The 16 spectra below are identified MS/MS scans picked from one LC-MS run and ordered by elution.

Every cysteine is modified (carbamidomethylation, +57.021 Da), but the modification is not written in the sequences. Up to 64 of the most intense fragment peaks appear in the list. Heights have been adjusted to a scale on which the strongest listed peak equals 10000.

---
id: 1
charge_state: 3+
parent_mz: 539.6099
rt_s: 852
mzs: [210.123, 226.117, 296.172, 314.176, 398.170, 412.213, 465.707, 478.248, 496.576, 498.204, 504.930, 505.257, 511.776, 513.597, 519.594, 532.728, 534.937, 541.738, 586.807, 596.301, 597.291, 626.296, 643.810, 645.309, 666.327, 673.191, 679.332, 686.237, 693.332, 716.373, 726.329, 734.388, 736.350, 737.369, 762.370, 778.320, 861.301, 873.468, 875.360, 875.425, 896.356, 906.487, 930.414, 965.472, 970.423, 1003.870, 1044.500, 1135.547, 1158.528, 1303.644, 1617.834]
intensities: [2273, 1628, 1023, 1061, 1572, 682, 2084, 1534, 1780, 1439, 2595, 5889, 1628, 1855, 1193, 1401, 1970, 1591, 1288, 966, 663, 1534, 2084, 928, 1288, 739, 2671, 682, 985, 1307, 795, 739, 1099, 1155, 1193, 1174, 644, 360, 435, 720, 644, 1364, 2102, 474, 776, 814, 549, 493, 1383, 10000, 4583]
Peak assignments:
| m/z | ion |
|---|---|
| 296.172 | b3-H2O |
| 398.170 | internal PADN |
| 597.291 | b6 |
| 643.810 | y11-NH3++ |
| 693.332 | b7-H2O |
| 716.373 | y12++ |
| 906.487 | y7 |
| 1135.547 | y9 |
| 1303.644 | y11 |
Matches: {"NAKPADNNFRDLNK": "90%"}
Precursor error: +0.7 ppm; Species: Flavobacterium johnsoniae

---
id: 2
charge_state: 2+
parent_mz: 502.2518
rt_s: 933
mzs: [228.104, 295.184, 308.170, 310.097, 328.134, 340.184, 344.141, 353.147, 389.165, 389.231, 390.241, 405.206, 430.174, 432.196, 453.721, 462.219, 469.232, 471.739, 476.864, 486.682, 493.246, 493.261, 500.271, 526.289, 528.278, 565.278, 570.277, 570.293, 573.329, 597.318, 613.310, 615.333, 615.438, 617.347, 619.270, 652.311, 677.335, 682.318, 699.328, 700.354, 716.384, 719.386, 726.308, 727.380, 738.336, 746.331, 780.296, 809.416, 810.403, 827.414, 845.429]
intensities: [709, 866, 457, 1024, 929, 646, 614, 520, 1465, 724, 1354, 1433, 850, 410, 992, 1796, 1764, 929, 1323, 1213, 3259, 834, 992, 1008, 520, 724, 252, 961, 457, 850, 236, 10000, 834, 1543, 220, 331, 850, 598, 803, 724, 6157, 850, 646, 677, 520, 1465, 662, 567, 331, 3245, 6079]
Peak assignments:
| m/z | ion |
|---|---|
| 308.170 | y5++ |
| 340.184 | internal PEI |
| 389.165 | b4 |
| 493.246 | prec-H2O++ |
| 500.271 | y4-H2O |
| 597.318 | y5-H2O |
| 615.333 | y5 |
| 716.384 | y6 |
| 827.414 | y7-H2O |
| 845.429 | y7 |
Matches: {"GTETPEIEK": "90%"}
Precursor error: +2.1 ppm; Species: Flavobacterium johnsoniae

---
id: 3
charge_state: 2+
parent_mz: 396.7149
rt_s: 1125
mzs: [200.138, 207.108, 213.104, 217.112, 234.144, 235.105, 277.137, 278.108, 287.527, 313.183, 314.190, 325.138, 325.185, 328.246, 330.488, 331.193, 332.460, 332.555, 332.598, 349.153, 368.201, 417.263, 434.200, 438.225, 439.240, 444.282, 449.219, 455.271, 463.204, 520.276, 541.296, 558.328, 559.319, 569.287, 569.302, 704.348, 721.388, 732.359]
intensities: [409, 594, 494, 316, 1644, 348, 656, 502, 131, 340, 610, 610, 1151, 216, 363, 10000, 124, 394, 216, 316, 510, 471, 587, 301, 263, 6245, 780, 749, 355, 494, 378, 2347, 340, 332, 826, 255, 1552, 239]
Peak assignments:
| m/z | ion |
|---|---|
| 234.144 | y2 |
| 235.105 | b2 |
| 313.183 | y3-H2O |
| 325.185 | internal NLP |
| 331.193 | y3 |
| 349.153 | b3 |
| 444.282 | y4 |
| 541.296 | y5-NH3 |
| 558.328 | y5 |
| 704.348 | y6-NH3 |
| 721.388 | y6 |
Matches: {"AYNLPSK": "99%"}
Precursor error: -3.2 ppm; Species: Flavobacterium johnsoniae

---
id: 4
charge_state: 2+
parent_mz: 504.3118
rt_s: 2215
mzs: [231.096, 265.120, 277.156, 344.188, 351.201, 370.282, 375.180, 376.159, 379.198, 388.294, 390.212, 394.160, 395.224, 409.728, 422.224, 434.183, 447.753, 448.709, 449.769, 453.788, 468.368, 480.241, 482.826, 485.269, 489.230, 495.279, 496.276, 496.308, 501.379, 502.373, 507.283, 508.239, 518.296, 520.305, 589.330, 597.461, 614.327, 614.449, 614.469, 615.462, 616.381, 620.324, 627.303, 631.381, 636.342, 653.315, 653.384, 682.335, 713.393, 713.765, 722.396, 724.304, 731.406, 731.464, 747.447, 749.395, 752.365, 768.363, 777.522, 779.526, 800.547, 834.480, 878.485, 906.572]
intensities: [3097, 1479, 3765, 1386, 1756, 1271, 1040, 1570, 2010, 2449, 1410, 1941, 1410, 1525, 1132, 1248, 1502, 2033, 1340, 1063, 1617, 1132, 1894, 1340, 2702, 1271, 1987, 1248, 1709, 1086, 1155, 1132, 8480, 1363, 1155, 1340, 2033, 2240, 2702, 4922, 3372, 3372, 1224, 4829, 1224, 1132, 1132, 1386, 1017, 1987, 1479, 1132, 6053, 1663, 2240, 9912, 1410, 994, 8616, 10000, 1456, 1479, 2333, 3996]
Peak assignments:
| m/z | ion |
|---|---|
| 231.096 | b2 |
| 370.282 | y3-H2O |
| 388.294 | y3 |
| 394.160 | b3 |
| 453.788 | y7++ |
| 489.230 | b4-H2O |
| 501.379 | y4 |
| 614.469 | y5 |
| 620.324 | b5 |
| 777.522 | y6 |
| 906.572 | y7 |
Matches: {"TEYLLLKK": "99%"}
Precursor error: +2.7 ppm

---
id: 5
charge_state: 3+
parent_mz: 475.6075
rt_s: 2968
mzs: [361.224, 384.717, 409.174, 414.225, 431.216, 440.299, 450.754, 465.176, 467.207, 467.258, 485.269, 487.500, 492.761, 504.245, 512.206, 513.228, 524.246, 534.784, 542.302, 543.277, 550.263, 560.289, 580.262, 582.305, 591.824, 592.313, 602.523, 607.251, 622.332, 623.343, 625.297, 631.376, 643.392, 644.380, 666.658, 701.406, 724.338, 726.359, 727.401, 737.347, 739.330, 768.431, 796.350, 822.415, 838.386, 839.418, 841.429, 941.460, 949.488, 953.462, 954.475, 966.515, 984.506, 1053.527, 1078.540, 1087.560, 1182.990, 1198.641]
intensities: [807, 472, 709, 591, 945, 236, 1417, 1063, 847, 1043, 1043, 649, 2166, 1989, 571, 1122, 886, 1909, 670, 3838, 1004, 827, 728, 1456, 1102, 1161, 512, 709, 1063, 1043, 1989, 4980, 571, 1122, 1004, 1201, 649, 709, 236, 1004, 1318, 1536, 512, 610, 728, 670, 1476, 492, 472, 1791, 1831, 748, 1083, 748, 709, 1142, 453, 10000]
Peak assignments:
| m/z | ion |
|---|---|
| 384.717 | y7++ |
| 492.761 | y9++ |
| 543.277 | y10++ |
| 631.376 | y6 |
| 768.431 | y7 |
| 966.515 | y9-H2O |
| 984.506 | y9 |
| 1198.641 | y11 |
Matches: {"LILTTDHGTINVK": "90%"}
Precursor error: -2.0 ppm

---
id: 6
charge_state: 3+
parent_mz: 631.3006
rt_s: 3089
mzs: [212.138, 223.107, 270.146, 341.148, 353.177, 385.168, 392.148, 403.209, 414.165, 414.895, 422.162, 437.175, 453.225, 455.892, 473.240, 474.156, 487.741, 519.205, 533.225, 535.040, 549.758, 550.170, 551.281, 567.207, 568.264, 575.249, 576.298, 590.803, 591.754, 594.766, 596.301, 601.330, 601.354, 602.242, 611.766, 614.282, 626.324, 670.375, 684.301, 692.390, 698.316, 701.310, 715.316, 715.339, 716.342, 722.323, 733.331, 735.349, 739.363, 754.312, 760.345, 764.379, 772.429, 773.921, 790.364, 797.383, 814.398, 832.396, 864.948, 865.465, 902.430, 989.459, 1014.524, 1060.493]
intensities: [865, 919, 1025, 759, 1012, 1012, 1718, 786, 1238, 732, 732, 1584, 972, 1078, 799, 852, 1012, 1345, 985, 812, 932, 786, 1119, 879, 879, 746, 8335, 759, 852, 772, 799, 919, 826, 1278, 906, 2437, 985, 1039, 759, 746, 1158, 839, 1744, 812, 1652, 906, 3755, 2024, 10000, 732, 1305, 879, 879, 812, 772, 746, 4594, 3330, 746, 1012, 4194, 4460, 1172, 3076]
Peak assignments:
| m/z | ion |
|---|---|
| 270.146 | b3-H2O |
| 385.168 | b4-H2O |
| 414.165 | internal SYY |
| 576.298 | y5 |
| 614.282 | b6-H2O |
| 715.316 | b7-H2O |
| 722.323 | y6-NH3 |
| 733.331 | b7 |
| 739.363 | y6 |
| 814.398 | b8-H2O |
| 832.396 | b8 |
| 902.430 | y7 |
| 989.459 | y8 |
| 1060.493 | y9 |
Matches: {"ISSDTQTVASYYSLDNK": "90%"}
Precursor error: -2.5 ppm

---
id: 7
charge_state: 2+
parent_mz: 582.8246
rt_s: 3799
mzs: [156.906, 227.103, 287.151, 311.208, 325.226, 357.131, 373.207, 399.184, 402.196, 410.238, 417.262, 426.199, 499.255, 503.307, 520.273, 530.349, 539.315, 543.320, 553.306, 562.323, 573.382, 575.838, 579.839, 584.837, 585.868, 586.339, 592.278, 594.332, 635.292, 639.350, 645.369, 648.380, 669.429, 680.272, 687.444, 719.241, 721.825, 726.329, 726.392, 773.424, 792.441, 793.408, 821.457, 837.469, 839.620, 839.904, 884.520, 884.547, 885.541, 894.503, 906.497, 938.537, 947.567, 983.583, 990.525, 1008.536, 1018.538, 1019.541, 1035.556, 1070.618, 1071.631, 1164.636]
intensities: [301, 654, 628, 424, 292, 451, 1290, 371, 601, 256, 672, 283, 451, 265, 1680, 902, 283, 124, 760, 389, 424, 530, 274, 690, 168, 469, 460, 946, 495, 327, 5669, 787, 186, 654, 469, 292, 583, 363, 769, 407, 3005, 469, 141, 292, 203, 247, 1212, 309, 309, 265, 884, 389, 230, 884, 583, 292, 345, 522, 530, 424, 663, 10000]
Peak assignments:
| m/z | ion |
|---|---|
| 287.151 | b2-NH3 |
| 373.207 | y3 |
| 417.262 | b3 |
| 520.273 | y4 |
| 530.349 | b4 |
| 635.292 | y5 |
| 645.369 | b5 |
| 792.441 | b6 |
| 990.525 | y8-H2O |
| 1008.536 | y8 |
| 1018.538 | b8 |
| 1164.636 | prec |
Matches: {"RFLIDFPEK": "99%"}
Precursor error: +0.6 ppm; Species: Flavobacterium johnsoniae

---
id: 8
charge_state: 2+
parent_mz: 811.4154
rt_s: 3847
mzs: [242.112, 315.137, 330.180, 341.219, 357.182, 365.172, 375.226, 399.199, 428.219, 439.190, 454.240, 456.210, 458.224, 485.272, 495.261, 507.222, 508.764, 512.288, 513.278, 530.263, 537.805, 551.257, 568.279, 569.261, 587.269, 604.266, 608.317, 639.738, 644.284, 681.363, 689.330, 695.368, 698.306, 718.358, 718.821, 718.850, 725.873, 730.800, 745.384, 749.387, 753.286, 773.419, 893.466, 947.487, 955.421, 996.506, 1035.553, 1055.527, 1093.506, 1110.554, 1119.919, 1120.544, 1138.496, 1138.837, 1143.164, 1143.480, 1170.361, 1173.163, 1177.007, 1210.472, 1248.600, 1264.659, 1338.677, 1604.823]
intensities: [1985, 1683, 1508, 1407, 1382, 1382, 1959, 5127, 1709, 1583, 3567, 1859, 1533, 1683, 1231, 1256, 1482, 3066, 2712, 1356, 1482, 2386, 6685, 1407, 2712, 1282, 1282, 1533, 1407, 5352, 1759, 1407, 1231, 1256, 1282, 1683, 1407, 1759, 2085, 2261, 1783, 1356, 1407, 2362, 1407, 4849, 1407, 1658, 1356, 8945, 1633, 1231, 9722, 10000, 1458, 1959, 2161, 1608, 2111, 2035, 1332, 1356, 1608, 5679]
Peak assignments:
| m/z | ion |
|---|---|
| 399.199 | b4 |
| 454.240 | y4 |
| 495.261 | b5-NH3 |
| 512.288 | b5 |
| 551.257 | y5-NH3 |
| 568.279 | y5 |
| 608.317 | b6-H2O |
| 681.363 | y6 |
| 996.506 | y9 |
| 1093.506 | y10-NH3 |
| 1110.554 | y10 |
Matches: {"AVNNINSEVINALNH": "90%"}
Precursor error: -3.5 ppm; Species: Flavobacterium johnsoniae

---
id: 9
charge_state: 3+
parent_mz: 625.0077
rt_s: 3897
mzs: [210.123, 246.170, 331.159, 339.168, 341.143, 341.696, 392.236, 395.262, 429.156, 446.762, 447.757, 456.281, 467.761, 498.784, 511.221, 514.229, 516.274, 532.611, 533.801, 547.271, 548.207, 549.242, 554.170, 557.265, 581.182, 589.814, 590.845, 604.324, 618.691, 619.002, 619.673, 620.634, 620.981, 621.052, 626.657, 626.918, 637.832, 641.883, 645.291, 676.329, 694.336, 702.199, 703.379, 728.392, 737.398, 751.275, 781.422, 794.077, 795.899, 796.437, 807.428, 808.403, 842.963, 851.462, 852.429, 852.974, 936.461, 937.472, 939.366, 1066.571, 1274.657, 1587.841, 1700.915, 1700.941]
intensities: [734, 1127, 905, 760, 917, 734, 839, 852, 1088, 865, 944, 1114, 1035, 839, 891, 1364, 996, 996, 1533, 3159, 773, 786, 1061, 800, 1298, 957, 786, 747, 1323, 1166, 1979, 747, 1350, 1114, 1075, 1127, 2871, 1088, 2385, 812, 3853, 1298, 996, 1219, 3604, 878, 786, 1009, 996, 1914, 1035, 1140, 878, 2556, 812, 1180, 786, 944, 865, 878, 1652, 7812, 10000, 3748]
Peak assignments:
| m/z | ion |
|---|---|
| 516.274 | y9-H2O++ |
| 533.801 | b10++ |
| 547.271 | y5 |
| 619.002 | prec-H2O+++ |
| 637.832 | y11++ |
| 676.329 | y6-H2O |
| 694.336 | y6 |
| 728.392 | y13-H2O++ |
| 737.398 | y13++ |
| 807.428 | y7 |
| 936.461 | y8 |
| 1066.571 | b10 |
| 1274.657 | y11 |
| 1587.841 | y14 |
| 1700.915 | y15 |
Matches: {"ATINAKPQLEIFADDVK": "99%"}
Precursor error: +1.1 ppm

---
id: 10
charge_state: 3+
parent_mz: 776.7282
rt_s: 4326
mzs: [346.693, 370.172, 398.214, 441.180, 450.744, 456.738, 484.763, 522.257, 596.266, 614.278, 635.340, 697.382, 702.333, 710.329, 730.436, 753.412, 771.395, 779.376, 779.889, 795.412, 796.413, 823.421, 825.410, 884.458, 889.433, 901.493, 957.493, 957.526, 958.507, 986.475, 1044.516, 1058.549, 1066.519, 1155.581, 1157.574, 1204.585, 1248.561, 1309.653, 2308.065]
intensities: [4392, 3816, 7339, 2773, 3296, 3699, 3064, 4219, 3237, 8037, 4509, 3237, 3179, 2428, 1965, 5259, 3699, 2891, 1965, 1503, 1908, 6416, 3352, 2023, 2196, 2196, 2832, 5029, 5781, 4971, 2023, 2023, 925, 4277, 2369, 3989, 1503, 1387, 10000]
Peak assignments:
| m/z | ion |
|---|---|
| 450.744 | y8++ |
| 522.257 | b10++ |
| 710.329 | b7 |
| 753.412 | y7 |
| 779.376 | b15-H2O++ |
| 986.475 | b9 |
| 1058.549 | y10 |
Matches: {"MATHTAPIYGINTGFGSLYSVK": "90%"}
Precursor error: +0.3 ppm; Species: Flavobacterium johnsoniae

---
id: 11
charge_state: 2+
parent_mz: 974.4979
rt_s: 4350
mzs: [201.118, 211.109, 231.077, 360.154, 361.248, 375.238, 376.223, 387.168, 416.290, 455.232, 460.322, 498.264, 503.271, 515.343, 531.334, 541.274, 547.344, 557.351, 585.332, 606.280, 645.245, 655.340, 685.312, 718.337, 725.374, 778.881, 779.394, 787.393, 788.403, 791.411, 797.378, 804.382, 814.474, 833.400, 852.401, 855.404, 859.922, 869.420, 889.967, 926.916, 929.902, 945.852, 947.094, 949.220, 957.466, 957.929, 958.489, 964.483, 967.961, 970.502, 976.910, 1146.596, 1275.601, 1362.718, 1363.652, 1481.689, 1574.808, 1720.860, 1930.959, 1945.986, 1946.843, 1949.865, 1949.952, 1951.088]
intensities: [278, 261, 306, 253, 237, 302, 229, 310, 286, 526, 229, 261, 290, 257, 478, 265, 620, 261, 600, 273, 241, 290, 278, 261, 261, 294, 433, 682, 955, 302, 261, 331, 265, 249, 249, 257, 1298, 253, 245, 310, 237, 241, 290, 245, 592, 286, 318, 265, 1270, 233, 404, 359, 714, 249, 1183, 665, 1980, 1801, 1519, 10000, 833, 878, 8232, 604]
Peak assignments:
| m/z | ion |
|---|---|
| 211.109 | b2-NH3 |
| 416.290 | y4 |
| 455.232 | b4-NH3 |
| 585.332 | b5 |
| 655.340 | b6-NH3 |
| 778.881 | y14-NH3++ |
| 787.393 | y14++ |
| 788.403 | y7 |
| 1363.652 | y12 |
| 1720.860 | y15 |
Matches: {"LNFPISCSQIEENGIVK": "90%"}
Precursor error: +2.1 ppm

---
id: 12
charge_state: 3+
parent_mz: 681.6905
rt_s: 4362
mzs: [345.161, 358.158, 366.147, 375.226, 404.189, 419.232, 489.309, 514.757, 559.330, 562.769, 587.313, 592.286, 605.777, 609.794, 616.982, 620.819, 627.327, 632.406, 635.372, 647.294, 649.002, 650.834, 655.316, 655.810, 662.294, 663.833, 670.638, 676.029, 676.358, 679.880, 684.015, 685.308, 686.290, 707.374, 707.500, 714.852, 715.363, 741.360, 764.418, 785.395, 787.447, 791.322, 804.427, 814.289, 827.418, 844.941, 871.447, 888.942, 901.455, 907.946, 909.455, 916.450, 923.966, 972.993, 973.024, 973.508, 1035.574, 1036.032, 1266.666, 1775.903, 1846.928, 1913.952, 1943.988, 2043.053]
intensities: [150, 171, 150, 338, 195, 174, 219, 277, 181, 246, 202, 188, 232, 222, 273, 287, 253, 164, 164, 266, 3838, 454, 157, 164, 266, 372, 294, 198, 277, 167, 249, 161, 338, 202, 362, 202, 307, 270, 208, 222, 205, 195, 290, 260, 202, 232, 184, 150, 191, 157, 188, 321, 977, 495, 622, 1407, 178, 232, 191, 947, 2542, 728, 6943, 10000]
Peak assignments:
| m/z | ion |
|---|---|
| 375.226 | y3 |
| 419.232 | internal ASFL |
| 562.769 | b10++ |
| 635.372 | y5 |
| 650.834 | y11++ |
| 655.316 | b12++ |
| 714.852 | y12++ |
| 844.941 | y14++ |
| 923.966 | y16++ |
| 1775.903 | y15 |
| 1846.928 | y16 |
| 1943.988 | y17 |
| 2043.053 | prec |
Matches: {"VPASFLQEHDNAVFILDK": "99%"}
Precursor error: +1.2 ppm; Species: Flavobacterium johnsoniae

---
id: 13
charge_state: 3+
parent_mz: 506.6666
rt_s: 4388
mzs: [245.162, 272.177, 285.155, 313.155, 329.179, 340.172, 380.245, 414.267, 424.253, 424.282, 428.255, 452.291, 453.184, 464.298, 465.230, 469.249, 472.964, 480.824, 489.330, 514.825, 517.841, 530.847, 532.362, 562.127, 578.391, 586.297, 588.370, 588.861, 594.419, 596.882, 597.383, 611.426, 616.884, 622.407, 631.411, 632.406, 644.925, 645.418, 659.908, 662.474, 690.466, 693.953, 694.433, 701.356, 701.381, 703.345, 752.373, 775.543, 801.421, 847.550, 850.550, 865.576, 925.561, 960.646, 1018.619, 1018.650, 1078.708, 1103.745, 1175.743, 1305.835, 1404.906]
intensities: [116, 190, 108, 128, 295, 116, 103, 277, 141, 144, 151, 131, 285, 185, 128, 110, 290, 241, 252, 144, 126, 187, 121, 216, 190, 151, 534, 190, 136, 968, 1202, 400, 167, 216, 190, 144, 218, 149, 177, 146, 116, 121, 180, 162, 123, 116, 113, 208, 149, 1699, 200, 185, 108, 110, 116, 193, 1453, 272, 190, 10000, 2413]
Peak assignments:
| m/z | ion |
|---|---|
| 329.179 | internal LNT |
| 424.282 | y7-NH3++ |
| 464.298 | internal IPRP |
| 480.824 | y8-NH3++ |
| 489.330 | y8++ |
| 530.847 | y9-H2O++ |
| 588.370 | y10-NH3++ |
| 596.882 | y10++ |
| 597.383 | y10++ iso1 |
| 611.426 | y5 |
| 690.466 | internal PRPLLI |
| 693.953 | y12-H2O++ |
| 694.433 | y12-NH3++ |
| 847.550 | y7-NH3 |
| 960.646 | y8-NH3 |
| 1078.708 | y9 |
| 1175.743 | y10-NH3 |
| 1305.835 | y11 |
| 1404.906 | y12 |
Matches: {"LVLNTIPRPLLIR": "98%"}
Precursor error: -2.5 ppm

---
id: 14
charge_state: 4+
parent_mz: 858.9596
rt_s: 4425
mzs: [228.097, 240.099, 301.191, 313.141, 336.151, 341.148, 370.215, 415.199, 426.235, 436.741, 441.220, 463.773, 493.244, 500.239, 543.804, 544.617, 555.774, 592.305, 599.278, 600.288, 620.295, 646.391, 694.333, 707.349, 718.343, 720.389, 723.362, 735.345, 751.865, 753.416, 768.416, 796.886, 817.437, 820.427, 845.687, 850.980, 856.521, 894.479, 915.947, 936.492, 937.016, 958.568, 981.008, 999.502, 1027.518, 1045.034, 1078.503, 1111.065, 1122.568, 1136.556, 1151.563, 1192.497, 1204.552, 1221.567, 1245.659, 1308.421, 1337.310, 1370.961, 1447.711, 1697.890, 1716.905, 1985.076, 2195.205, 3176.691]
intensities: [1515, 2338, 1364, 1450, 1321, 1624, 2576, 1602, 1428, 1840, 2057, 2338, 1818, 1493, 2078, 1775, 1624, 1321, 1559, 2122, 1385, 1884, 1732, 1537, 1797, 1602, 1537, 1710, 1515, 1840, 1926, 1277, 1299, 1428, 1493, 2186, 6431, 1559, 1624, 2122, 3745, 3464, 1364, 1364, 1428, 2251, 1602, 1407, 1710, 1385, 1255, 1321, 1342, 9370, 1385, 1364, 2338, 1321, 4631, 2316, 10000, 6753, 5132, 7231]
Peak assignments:
| m/z | ion |
|---|---|
| 240.099 | b2-NH3 |
| 415.199 | b4 |
| 543.804 | y9++ |
| 555.774 | b10++ |
| 720.389 | y12-NH3++ |
| 735.345 | b7-NH3 |
| 856.521 | y7 |
| 894.479 | y24+++ |
| 936.492 | y17++ |
| 1221.567 | b11-NH3 |
| 1716.905 | prec++ |
| 1985.076 | y18 |
| 2195.205 | y20 |
| 3176.691 | y29 |
Matches: {"QQASISHPFNQPLLSSGALQIEETPIKIEKE": "90%"}
Precursor error: +4.6 ppm; Species: Flavobacterium johnsoniae

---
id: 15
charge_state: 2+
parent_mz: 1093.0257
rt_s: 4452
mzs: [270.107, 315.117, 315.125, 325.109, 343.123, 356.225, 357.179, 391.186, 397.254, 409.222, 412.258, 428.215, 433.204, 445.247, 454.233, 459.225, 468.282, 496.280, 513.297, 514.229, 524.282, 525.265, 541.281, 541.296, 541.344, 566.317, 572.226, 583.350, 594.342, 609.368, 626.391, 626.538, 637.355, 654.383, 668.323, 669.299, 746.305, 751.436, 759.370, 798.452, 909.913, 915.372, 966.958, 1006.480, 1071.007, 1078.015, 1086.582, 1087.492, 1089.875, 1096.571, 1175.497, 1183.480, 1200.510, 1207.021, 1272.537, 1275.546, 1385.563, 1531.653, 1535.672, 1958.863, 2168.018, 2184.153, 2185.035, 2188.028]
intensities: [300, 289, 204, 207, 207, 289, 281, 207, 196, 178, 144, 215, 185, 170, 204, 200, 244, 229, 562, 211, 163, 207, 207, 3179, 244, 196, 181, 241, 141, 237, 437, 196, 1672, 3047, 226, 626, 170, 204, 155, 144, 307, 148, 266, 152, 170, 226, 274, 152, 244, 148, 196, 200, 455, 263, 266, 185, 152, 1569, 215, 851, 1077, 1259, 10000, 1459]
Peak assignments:
| m/z | ion |
|---|---|
| 357.179 | internal NEL |
| 391.186 | y3 |
| 412.258 | b4 |
| 428.215 | internal LANE |
| 445.247 | internal LPYA |
| 454.233 | internal NELP |
| 524.282 | b5-NH3 |
| 541.296 | b5 |
| 626.391 | a6 |
| 637.355 | b6-NH3 |
| 654.383 | b6 |
| 669.299 | y5 |
| 751.436 | b7 |
| 1086.582 | b10 |
| 1183.480 | y10-NH3 |
| 1200.510 | y10 |
| 1531.653 | y13 |
| 1958.863 | y17 |
| 2185.035 | prec |
Matches: {"ILANELPYATNANMMFDEK": "99%"}
Precursor error: +6.3 ppm; Species: Flavobacterium johnsoniae

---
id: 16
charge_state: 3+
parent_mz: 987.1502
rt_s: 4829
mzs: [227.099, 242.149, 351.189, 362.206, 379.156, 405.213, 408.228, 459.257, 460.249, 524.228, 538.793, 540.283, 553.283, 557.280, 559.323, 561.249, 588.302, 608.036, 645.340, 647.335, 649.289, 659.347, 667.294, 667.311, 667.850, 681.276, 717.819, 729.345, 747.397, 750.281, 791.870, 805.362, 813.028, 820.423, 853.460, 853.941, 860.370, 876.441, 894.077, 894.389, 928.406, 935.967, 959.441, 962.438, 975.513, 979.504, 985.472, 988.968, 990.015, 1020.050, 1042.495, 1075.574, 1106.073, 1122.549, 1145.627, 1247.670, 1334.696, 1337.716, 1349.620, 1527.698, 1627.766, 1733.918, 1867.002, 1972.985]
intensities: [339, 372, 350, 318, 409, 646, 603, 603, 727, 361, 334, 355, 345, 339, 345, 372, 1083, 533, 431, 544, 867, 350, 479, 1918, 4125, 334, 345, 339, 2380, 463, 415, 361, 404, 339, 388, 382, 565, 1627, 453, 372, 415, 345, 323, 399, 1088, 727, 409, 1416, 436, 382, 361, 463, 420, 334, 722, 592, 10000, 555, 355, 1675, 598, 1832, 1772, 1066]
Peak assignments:
| m/z | ion |
|---|---|
| 242.149 | b2 |
| 362.206 | internal YVV |
| 405.213 | b3 |
| 459.257 | internal VPYV |
| 460.249 | y4 |
| 559.323 | y5 |
| 588.302 | internal PYVVE |
| 667.311 | b5 |
| 667.850 | y12++ |
| 747.397 | y7 |
| 876.441 | y8 |
| 975.513 | y9 |
| 1334.696 | y12 |
Matches: {"LQYFDPELNENYVPYVVETSVGLDR": "90%"}
Precursor error: +0.0 ppm; Species: Flavobacterium johnsoniae

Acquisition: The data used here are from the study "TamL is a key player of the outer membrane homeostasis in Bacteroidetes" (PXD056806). Sample organism: Flavobacterium johnsoniae. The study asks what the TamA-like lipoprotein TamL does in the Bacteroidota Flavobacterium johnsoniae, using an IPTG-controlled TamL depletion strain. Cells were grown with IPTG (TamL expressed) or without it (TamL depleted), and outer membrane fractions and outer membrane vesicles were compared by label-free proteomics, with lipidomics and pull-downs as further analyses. Sample conditions: medium: CYE medium. The digestion used trypsin. The data come from timsTOF Pro.